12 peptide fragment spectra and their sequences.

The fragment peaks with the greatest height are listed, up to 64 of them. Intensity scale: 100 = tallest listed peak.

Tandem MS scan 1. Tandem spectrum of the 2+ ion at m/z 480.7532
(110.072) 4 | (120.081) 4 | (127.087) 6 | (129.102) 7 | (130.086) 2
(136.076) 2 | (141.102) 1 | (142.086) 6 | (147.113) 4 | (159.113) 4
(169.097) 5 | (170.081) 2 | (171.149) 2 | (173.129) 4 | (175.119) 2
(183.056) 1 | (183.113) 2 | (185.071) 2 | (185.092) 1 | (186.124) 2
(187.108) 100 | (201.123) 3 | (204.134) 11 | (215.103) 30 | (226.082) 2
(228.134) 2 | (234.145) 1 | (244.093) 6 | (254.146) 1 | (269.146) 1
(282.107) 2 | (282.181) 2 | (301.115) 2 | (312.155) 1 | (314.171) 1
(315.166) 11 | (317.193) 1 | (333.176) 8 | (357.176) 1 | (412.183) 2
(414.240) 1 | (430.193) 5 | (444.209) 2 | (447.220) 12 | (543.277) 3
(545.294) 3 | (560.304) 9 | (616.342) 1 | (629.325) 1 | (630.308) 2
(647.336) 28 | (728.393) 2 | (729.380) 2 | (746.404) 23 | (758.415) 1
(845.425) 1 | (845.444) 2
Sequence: DVVSLNEGK (confidence 99%)
Calculated monoisotopic mass: 959.4924 Da
Annotated peaks:
m/z 129.102: y1-H2O
m/z 130.086: y1-NH3
m/z 147.113: y1
m/z 173.129: internal SL-CO
m/z 183.113: internal SL-H2O
m/z 186.124: y2-H2O
m/z 187.108: a2
m/z 201.123: internal SL
m/z 204.134: y2
m/z 215.103: b2
m/z 226.082: internal NE-H2O
m/z 228.134: internal LN
m/z 244.093: internal NE
m/z 301.115: internal NEG
m/z 314.171: b3
m/z 315.166: y3-H2O
m/z 333.176: y3
m/z 357.176: internal LNE
m/z 430.193: y4-NH3
m/z 444.209: internal SLNE
m/z 447.220: y4
m/z 543.277: y5-NH3
m/z 560.304: y5
m/z 629.325: y6-H2O
m/z 630.308: y6-NH3
m/z 647.336: y6
m/z 728.393: y7-H2O
m/z 729.380: y7-NH3
m/z 746.404: y7

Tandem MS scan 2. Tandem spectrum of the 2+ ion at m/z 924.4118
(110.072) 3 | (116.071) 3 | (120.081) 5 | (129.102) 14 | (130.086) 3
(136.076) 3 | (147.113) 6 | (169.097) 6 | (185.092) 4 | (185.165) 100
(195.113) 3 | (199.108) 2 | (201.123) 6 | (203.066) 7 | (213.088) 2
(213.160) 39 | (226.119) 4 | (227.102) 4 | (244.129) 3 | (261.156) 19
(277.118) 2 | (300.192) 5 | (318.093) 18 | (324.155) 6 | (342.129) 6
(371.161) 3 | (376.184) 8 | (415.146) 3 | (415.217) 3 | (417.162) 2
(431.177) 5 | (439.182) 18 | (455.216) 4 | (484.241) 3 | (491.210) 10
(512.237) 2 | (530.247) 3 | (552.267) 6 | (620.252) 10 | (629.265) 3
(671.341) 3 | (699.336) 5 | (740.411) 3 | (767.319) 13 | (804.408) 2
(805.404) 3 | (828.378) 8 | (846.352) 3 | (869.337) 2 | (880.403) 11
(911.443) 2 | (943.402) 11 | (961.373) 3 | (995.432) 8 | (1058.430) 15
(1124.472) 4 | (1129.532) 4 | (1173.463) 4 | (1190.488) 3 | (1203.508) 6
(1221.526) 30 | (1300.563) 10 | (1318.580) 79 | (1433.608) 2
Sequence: VISDDPPEDLFEDDNK (confidence 99%)
Calculated monoisotopic mass: 1846.8109 Da
Annotated peaks:
m/z 120.081: imm. F
m/z 129.102: y1-H2O
m/z 130.086: y1-NH3
m/z 147.113: y1
m/z 185.092: internal DP-CO
m/z 185.165: a2
m/z 195.113: internal PP
m/z 199.108: internal PE-CO
m/z 201.123: internal IS
m/z 203.066: internal SD
m/z 213.088: internal DP
m/z 213.160: b2
m/z 227.102: internal PE
m/z 244.129: y2-NH3
m/z 261.156: y2
m/z 277.118: internal FE
m/z 300.192: b3
m/z 318.093: internal SDD
m/z 324.155: internal PPE
m/z 342.129: internal PED
m/z 376.184: y3
m/z 415.146: internal SDDP
m/z 415.217: b4
m/z 431.177: internal ISDD
m/z 439.182: internal DPPE
m/z 455.216: internal PEDL
m/z 491.210: y4
m/z 512.237: b5-H2O
m/z 530.247: b5
m/z 552.267: internal PPEDL
m/z 620.252: y5
m/z 699.336: internal PPEDLF
m/z 767.319: y6
m/z 880.403: y7
m/z 995.432: y8
m/z 1124.472: y9
m/z 1203.508: y10-H2O
m/z 1221.526: y10
m/z 1300.563: y11-H2O
m/z 1318.580: y11
m/z 1433.608: y12

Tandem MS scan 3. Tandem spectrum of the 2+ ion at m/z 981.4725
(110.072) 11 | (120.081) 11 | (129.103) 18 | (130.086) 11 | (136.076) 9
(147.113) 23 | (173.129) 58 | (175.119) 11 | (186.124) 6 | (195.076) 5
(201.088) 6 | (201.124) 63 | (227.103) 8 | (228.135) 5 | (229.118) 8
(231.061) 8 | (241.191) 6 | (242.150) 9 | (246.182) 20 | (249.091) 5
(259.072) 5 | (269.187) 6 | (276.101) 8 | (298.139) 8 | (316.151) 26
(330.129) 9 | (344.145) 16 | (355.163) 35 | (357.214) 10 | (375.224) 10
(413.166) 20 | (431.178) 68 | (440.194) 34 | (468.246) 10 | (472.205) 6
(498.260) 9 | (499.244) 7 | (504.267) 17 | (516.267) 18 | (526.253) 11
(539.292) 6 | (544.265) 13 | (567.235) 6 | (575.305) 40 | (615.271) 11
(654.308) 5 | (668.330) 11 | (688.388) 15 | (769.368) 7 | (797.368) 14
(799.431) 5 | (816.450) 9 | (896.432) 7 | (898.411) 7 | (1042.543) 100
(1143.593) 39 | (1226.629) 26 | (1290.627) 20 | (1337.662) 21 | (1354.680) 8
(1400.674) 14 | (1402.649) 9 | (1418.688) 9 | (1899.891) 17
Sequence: SLDDIQM[+15.9949]TPEQIAEEVK (confidence 99%)
Calculated monoisotopic mass: 1960.9299 Da
Annotated peaks:
m/z 129.103: y1-H2O
m/z 130.086: y1-NH3
m/z 147.113: y1
m/z 173.129: a2
m/z 201.088: internal AE
m/z 201.124: b2
m/z 227.103: internal PE
m/z 229.118: internal LD
m/z 231.061: internal DD
m/z 242.150: internal IQ
m/z 246.182: y2
m/z 249.091: internal M[+15.9949]T
m/z 276.101: internal QM[+15.9949]
m/z 298.139: b3-H2O
m/z 316.151: b3
m/z 330.129: internal AEE
m/z 344.145: internal LDD
m/z 355.163: internal PEQ
m/z 357.214: y3-H2O
m/z 375.224: y3
m/z 413.166: b4-H2O
m/z 431.178: b4
m/z 468.246: internal PEQI
m/z 472.205: internal DDIQ
m/z 504.267: y4
m/z 516.267: a5
m/z 526.253: b5-H2O
m/z 544.265: b5
m/z 575.305: y5
m/z 654.308: b6-H2O
m/z 668.330: internal PEQIAE
m/z 688.388: y6
m/z 816.450: y7
m/z 1042.543: y9
m/z 1143.593: y10
m/z 1226.629: y11-CH4SO
m/z 1290.627: y11
m/z 1354.680: y12-CH4SO
m/z 1400.674: y12-H2O
m/z 1418.688: y12

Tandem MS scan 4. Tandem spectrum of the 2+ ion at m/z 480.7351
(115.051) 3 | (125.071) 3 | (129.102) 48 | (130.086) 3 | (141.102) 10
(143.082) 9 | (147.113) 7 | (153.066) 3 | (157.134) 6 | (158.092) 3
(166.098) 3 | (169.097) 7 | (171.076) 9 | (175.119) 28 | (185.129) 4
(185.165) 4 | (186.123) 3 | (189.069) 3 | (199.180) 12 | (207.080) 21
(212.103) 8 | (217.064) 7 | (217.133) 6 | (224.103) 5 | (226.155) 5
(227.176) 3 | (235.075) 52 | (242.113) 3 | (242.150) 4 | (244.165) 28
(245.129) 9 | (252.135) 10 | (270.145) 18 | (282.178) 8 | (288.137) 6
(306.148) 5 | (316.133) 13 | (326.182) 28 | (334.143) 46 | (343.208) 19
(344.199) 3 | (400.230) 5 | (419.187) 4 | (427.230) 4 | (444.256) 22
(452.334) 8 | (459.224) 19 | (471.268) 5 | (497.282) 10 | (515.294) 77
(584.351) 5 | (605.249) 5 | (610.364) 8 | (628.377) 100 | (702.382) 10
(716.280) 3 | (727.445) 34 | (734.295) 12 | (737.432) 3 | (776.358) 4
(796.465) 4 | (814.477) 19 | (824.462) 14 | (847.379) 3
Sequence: LLEADEDR (confidence 90%)
Calculated monoisotopic mass: 959.4560 Da
Annotated peaks:
m/z 158.092: y1-NH3
m/z 175.119: y1
m/z 199.180: a2
m/z 227.176: b2
m/z 419.187: y3
m/z 605.249: y5
m/z 716.280: y6-H2O
m/z 734.295: y6
m/z 847.379: y7

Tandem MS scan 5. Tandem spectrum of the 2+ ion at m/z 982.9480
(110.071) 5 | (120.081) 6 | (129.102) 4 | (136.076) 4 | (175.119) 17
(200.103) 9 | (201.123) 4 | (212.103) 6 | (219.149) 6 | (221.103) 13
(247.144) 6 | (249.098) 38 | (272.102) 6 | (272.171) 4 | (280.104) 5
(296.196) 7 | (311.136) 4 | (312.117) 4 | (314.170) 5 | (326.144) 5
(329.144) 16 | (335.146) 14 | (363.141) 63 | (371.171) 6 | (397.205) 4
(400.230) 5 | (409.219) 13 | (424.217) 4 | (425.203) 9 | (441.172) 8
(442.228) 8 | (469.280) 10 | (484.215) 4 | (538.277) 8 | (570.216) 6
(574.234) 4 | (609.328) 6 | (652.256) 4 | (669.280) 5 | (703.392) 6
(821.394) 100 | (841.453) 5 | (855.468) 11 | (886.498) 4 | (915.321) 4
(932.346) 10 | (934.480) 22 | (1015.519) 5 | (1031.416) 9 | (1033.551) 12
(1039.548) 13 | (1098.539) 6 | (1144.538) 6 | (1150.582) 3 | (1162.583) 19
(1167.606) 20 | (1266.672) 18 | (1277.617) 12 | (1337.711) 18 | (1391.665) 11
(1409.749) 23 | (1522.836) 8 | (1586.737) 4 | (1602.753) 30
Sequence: [-17.0265]-QHNPNNDEVIPWEAYR (confidence 99%)
Calculated monoisotopic mass: 1963.8813 Da
Protein match: Reticulocalbin-3 (LOC118263435, A0A2H1WQL7)
Protein's organism: Spodoptera frugiperda
Annotated peaks:
m/z 110.071: imm. H
m/z 136.076: imm. Y
m/z 175.119: y1
m/z 212.103: internal NP
m/z 221.103: a2
m/z 249.098: b2
m/z 326.144: internal NPN
m/z 335.146: a3
m/z 363.141: b3
m/z 409.219: y3
m/z 441.172: internal PNND
m/z 484.215: internal PWEA
m/z 570.216: internal PNNDE
m/z 574.234: b5
m/z 669.280: internal PNNDEV
m/z 821.394: y6
m/z 915.321: b8-NH3
m/z 932.346: b8
m/z 934.480: y7
m/z 1031.416: b9
m/z 1033.551: y8
m/z 1162.583: y9
m/z 1277.617: y10
m/z 1391.665: y11
m/z 1602.753: y13

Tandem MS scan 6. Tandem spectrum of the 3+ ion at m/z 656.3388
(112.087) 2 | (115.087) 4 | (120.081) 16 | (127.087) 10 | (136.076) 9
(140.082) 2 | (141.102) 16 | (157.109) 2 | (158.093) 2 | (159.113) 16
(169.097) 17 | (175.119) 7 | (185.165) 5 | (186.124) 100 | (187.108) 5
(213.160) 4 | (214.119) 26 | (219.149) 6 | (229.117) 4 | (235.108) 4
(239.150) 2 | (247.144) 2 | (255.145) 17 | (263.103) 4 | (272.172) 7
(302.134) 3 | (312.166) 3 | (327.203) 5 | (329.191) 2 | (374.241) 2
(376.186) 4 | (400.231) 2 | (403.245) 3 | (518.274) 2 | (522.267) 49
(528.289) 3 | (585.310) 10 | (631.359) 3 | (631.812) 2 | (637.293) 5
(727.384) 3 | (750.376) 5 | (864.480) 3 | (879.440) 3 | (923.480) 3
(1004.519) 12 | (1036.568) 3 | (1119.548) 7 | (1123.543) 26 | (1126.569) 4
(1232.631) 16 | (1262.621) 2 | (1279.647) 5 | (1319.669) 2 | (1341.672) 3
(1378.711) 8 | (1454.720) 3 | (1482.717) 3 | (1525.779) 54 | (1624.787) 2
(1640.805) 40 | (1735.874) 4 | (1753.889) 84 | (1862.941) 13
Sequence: NVLDFVRPFEIDSYPR (confidence 99%)
Calculated monoisotopic mass: 1965.9949 Da
Annotated peaks:
m/z 112.087: imm. R-NH3
m/z 120.081: imm. F
m/z 136.076: imm. Y
m/z 157.109: y1-H2O
m/z 158.093: y1-NH3
m/z 175.119: y1
m/z 185.165: internal VL-CO
m/z 186.124: a2
m/z 213.160: internal VL
m/z 214.119: b2
m/z 219.149: internal FV-CO
m/z 229.117: internal LD
m/z 235.108: internal DF-CO
m/z 247.144: internal FV
m/z 255.145: y2-NH3
m/z 263.103: internal DF
m/z 272.172: y2
m/z 327.203: b3
m/z 376.186: internal LDF
m/z 403.245: internal FVR
m/z 518.274: internal DFVR
m/z 522.267: y4
m/z 631.812: y10-NH3²⁺
m/z 637.293: y5
m/z 750.376: y6
m/z 1123.543: y9
m/z 1262.621: y10-NH3
m/z 1279.647: y10
m/z 1378.711: y11
m/z 1525.779: y12
m/z 1640.805: y13
m/z 1735.874: y14-H2O
m/z 1753.889: y14

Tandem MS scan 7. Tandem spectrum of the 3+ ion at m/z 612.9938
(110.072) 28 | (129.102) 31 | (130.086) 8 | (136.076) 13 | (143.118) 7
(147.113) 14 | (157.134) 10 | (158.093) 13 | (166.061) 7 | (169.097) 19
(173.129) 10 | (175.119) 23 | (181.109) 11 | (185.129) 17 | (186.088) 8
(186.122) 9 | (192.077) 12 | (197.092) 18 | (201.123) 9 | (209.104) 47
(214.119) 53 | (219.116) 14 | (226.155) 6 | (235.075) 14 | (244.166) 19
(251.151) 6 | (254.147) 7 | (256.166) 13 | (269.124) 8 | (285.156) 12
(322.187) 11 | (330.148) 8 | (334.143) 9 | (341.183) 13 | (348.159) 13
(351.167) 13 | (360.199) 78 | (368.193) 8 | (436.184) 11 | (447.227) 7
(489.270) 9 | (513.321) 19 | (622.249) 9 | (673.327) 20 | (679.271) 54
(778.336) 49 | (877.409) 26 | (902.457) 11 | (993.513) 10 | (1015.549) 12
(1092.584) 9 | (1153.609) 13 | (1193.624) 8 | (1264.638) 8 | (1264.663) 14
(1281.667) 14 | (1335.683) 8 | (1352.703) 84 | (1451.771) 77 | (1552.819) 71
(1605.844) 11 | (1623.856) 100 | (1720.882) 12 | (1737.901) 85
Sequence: VNATVAQQRPVPTDQGR (confidence 99%)
Calculated monoisotopic mass: 1835.9602 Da
Annotated peaks:
m/z 158.093: y1-NH3
m/z 173.129: internal TV-CO
m/z 175.119: y1
m/z 186.088: internal NA
m/z 186.122: a2
m/z 197.092: b2-NH3
m/z 201.123: internal TV
m/z 214.119: b2
m/z 285.156: b3
m/z 360.199: y3
m/z 368.193: b4-H2O
m/z 673.327: y6
m/z 1153.609: y10
m/z 1264.638: y11-NH3
m/z 1281.667: y11
m/z 1335.683: y12-NH3
m/z 1352.703: y12
m/z 1451.771: y13
m/z 1552.819: y14
m/z 1605.844: b15
m/z 1623.856: y15
m/z 1720.882: y16-NH3
m/z 1737.901: y16

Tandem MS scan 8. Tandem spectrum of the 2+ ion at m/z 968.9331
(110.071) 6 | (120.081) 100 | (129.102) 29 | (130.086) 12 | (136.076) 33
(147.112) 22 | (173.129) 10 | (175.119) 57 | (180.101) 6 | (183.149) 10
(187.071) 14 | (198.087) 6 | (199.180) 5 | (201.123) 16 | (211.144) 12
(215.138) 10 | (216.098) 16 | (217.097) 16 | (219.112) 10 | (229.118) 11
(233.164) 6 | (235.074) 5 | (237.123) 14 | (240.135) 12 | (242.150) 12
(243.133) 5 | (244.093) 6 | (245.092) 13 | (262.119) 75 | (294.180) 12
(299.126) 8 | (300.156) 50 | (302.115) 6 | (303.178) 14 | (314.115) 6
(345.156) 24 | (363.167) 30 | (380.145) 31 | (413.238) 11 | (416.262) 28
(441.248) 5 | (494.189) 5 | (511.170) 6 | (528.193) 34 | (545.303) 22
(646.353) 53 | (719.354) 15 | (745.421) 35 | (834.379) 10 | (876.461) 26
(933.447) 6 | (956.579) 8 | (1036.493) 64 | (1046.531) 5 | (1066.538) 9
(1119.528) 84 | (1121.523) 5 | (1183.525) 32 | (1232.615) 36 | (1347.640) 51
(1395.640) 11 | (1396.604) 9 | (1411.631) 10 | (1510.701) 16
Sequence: FNTYDIM[+15.9949]C[+57.0215]MVTELQR (confidence 99%)
Calculated monoisotopic mass: 1935.8529 Da
Annotated peaks:
m/z 120.081: imm. F
m/z 136.076: imm. Y
m/z 173.129: internal VT-CO
m/z 175.119: y1
m/z 198.087: internal NT-H2O
m/z 201.123: internal VT
m/z 215.138: internal EL-CO
m/z 216.098: internal NT
m/z 229.118: internal DI
m/z 242.150: internal LQ
m/z 243.133: internal EL
m/z 245.092: b2-NH3
m/z 262.119: b2
m/z 303.178: y2
m/z 345.156: b3-H2O
m/z 363.167: b3
m/z 380.145: internal TYD
m/z 416.262: y3
m/z 494.189: internal NTYD
m/z 545.303: y4
m/z 646.353: y5
m/z 745.421: y6
m/z 876.461: y7
m/z 1036.493: y8
m/z 1119.528: y9-CH4SO
m/z 1183.525: y9
m/z 1232.615: y10-CH4SO
m/z 1347.640: y11-CH4SO
m/z 1411.631: y11
m/z 1510.701: y12-CH4SO

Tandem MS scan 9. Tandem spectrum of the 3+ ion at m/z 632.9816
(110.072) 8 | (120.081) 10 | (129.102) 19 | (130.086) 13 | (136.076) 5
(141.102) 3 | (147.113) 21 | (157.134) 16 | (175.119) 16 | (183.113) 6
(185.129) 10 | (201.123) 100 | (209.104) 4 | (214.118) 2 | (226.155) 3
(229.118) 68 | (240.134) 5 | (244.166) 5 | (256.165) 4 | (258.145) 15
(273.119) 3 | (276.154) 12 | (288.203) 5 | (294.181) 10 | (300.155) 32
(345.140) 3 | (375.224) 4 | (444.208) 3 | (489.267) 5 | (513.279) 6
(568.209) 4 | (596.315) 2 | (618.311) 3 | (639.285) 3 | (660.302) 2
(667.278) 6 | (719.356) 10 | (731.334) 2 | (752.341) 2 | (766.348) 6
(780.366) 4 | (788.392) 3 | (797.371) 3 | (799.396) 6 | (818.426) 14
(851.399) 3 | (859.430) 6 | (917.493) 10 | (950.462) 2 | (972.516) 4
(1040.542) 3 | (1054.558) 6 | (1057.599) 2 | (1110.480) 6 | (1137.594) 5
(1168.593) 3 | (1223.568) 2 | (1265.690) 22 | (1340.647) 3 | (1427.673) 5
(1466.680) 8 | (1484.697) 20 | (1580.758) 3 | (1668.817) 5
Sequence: DLALGSGDNHVVTENVEK (confidence 99%)
Calculated monoisotopic mass: 1895.9225 Da
Annotated peaks:
m/z 110.072: imm. H
m/z 129.102: y1-H2O
m/z 130.086: y1-NH3
m/z 147.113: y1
m/z 157.134: internal LA-CO
m/z 185.129: internal LA
m/z 201.123: a2
m/z 214.118: internal NV
m/z 229.118: b2
m/z 258.145: y2-H2O
m/z 276.154: y2
m/z 300.155: b3
m/z 345.140: internal TEN
m/z 375.224: y3
m/z 444.208: internal VTEN
m/z 489.267: y4
m/z 618.311: y5
m/z 719.356: y6
m/z 799.396: y15²⁺
m/z 818.426: y7
m/z 917.493: y8
m/z 1054.558: y9
m/z 1168.593: y10
m/z 1340.647: y12
m/z 1427.673: y13
m/z 1466.680: y14-H2O
m/z 1484.697: y14
m/z 1580.758: y15-NH3
m/z 1668.817: y16

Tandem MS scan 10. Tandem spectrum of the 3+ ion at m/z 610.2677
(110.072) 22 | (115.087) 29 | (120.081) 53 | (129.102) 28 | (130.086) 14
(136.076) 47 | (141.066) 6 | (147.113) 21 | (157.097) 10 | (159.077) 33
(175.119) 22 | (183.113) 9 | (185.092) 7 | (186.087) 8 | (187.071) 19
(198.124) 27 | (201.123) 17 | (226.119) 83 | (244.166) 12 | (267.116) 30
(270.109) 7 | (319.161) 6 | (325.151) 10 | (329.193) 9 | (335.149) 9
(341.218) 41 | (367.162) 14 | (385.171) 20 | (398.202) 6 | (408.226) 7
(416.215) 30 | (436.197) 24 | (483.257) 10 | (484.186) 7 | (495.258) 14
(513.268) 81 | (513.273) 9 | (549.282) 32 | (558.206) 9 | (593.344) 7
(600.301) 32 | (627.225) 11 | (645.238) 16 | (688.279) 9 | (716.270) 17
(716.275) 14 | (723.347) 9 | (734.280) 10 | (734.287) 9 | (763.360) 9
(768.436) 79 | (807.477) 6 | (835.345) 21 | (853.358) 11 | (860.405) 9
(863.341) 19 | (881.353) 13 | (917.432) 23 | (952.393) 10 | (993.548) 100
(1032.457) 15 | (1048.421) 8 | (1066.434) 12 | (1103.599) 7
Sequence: EDGHHSAFANYSPPGDK (confidence 99%)
Calculated monoisotopic mass: 1827.7812 Da
Annotated peaks:
m/z 110.072: imm. H
m/z 120.081: imm. F
m/z 129.102: y1-H2O
m/z 130.086: y1-NH3
m/z 136.076: imm. Y
m/z 147.113: y1
m/z 270.109: internal PGD
m/z 319.161: y3
m/z 367.162: internal PPGD
m/z 398.202: y4-H2O
m/z 416.215: y4
m/z 495.258: y5-H2O
m/z 513.268: y5
m/z 558.206: b5-H2O
m/z 600.301: y6
m/z 645.238: b6-H2O
m/z 716.275: b7-H2O
m/z 734.287: b7
m/z 763.360: y7
m/z 853.358: a8
m/z 863.341: b8-H2O
m/z 881.353: b8
m/z 952.393: b9
m/z 1048.421: b10-H2O
m/z 1066.434: b10

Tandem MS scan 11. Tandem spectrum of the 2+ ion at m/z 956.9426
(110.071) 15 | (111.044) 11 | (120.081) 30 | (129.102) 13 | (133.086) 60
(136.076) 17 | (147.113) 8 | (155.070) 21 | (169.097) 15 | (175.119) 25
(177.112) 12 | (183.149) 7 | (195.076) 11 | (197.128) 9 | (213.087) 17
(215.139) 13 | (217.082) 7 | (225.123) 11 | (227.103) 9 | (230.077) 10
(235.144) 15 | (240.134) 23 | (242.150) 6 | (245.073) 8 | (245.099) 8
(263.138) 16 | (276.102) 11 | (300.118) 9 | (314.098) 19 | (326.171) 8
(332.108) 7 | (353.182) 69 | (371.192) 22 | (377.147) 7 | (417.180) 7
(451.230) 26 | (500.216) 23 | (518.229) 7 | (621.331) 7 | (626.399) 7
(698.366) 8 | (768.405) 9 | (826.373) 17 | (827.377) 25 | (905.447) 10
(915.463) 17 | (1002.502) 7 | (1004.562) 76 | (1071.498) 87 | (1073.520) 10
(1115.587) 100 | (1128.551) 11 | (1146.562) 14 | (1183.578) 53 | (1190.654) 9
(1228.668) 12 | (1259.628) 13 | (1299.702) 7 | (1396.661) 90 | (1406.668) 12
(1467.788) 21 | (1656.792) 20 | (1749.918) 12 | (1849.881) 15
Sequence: ELQM[+15.9949]PDLPFPYDFER (confidence 90%)
Calculated monoisotopic mass: 1911.8713 Da
Annotated peaks:
m/z 120.081: imm. F
m/z 136.076: imm. Y
m/z 175.119: y1
m/z 215.139: a2
m/z 225.123: b2-H2O
m/z 326.171: internal PDL
m/z 353.182: b3-H2O
m/z 371.192: b3
m/z 451.230: y3
m/z 500.216: b4-H2O
m/z 518.229: b4
m/z 826.373: y6
m/z 1183.578: y9

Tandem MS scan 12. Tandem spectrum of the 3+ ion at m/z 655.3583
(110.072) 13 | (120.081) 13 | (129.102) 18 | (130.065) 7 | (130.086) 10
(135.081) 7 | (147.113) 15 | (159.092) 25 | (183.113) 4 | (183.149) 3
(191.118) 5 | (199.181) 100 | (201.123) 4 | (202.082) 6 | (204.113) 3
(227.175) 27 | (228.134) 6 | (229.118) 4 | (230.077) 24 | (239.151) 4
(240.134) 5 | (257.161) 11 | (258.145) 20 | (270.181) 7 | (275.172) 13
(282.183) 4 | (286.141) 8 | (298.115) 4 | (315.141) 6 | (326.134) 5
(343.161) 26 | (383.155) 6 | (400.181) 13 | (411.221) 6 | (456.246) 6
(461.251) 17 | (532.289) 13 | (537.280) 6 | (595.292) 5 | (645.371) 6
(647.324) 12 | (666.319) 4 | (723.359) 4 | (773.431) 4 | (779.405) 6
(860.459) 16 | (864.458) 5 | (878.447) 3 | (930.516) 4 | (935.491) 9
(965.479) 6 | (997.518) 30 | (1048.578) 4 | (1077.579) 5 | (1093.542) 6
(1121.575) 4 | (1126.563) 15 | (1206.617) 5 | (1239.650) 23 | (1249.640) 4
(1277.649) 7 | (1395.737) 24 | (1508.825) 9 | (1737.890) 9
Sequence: LLNDLGVLEHSQLAWQK (confidence 99%)
Calculated monoisotopic mass: 1963.0527 Da
Protein match: Transmembrane protein 214 (LOC118265770, A0A9R0DPU6)
Protein's organism: Spodoptera frugiperda
Annotated peaks:
m/z 110.072: imm. H
m/z 129.102: y1-H2O
m/z 130.086: y1-NH3
m/z 147.113: y1
m/z 159.092: imm. W
m/z 199.181: a2
m/z 201.123: internal DL-CO
m/z 202.082: internal ND-CO
m/z 227.175: b2
m/z 228.134: internal LN
m/z 229.118: internal DL
m/z 230.077: internal ND
m/z 257.161: y2-H2O
m/z 258.145: y2-NH3
m/z 270.181: internal LGV
m/z 275.172: y2
m/z 286.141: internal DLG
m/z 343.161: internal LND
m/z 400.181: internal NDLG
m/z 456.246: b4
m/z 461.251: y3
m/z 532.289: y4
m/z 645.371: y5
m/z 773.431: y6
m/z 860.459: y7
m/z 997.518: y8
m/z 1126.563: y9
m/z 1239.650: y10
m/z 1395.737: y12
m/z 1508.825: y13
m/z 1737.890: y15

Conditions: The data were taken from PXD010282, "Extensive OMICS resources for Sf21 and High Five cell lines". Species listed for the study: Spodoptera frugiperda and Trichoplusia ni. Digestion was done with trypsin. Fragment m/z values are singly charged equivalents where a charge could be assigned, and as recorded otherwise.